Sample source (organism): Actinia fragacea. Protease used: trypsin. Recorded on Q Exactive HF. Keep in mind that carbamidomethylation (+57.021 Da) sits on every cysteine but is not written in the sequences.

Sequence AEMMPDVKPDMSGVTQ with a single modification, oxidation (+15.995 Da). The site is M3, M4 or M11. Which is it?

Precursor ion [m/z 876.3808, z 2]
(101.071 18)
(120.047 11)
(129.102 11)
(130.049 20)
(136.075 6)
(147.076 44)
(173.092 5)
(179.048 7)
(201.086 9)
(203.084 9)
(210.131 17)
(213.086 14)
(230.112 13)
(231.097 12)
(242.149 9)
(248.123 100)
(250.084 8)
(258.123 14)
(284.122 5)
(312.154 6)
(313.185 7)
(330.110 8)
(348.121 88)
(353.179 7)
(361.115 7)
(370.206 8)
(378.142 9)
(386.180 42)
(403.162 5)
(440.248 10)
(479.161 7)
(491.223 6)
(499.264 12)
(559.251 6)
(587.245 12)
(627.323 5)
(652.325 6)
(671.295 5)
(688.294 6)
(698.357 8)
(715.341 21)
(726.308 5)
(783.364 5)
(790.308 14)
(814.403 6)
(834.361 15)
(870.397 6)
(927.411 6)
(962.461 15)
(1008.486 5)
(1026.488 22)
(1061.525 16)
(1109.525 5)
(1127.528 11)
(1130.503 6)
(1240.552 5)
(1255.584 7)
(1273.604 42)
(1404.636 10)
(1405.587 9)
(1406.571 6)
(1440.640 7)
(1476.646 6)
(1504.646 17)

A modification at M3 accounts for b(3) at 348.121 and y(13) at 1404.636, whereas one at M4 does not. The signal assigned to b(3) at 348.121, y(10) at 1061.525 and y(12) at 1273.604 is compatible with M3 and not with M11. AEM(ox)MPDVKPDMSGVTQ, modified at M3.

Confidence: 90%
Peak assignments: 147.076 is y(1); 248.123 is y(2); 834.361 is y(8); 962.461 is y(9); 1061.525 is y(10); 1273.604 is y(12); 1404.636 is y(13); 201.086 is b(2); 348.121 is b(3); 479.161 is b(4); 790.308 is b(7); 1405.587 is b(13); 1504.646 is b(14); 130.049 is y(1)-NH3; 230.112 is y(2)-H2O; 231.097 is y(2)-NH3; 1255.584 is y(12)-H2O; 284.122 is b(3)-CH4SO; 330.110 is b(3)-H2O; 726.308 is b(7)-CH4SO; 1440.640 is b(14)-CH4SO; 173.092 is a(2); 1476.646 is a(14); 213.086 is int PD; 312.154 is int PDV; 440.248 is int PDVK; 587.245 is int PDMSGV; 652.325 is int PDVKPD; 101.071 is immonium Q